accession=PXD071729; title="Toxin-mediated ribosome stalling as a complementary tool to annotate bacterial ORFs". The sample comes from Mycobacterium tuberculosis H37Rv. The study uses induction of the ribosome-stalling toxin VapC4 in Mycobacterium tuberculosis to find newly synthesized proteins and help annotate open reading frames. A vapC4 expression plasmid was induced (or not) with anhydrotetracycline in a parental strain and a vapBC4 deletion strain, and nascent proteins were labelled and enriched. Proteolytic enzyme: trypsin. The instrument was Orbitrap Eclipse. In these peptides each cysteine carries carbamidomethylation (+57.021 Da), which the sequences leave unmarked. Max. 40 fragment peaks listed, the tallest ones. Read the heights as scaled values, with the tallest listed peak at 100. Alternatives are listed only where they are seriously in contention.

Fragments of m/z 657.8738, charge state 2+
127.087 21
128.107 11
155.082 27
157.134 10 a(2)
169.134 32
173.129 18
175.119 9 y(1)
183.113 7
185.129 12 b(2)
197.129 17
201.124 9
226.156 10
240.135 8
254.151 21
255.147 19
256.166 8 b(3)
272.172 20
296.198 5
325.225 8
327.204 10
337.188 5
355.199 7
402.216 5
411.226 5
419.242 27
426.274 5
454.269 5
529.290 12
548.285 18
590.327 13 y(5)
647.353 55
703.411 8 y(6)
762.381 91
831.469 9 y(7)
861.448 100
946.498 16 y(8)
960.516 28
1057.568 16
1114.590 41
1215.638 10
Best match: LAALDQLSTNLR (good, 90%)
Elemental formula: C56H99N17O19 | Mass error: +2.1 ppm | Share of listed intensity explained: 11% | Backbone bonds with an ion: 7 of 11 | Organism: Mycobacterium tuberculosis | Neutral mass: 1313.733 Da | Order not fixed by the main ion series: L1-A2, S8-L11
Probably co-isolated: VTGPVVDVEFPR, 2+, precursor 657.86. Ions: b(2) 201.124, y(2) 272.172, b(4) 355.199, y(3) 419.242, b(5) 454.269, y(4) 548.285, y(5) 647.353, y(6) 762.381, y(7) 861.448, y(8) 960.516, y(9) 1057.568, y(10) 1114.590, y(11) 1215.638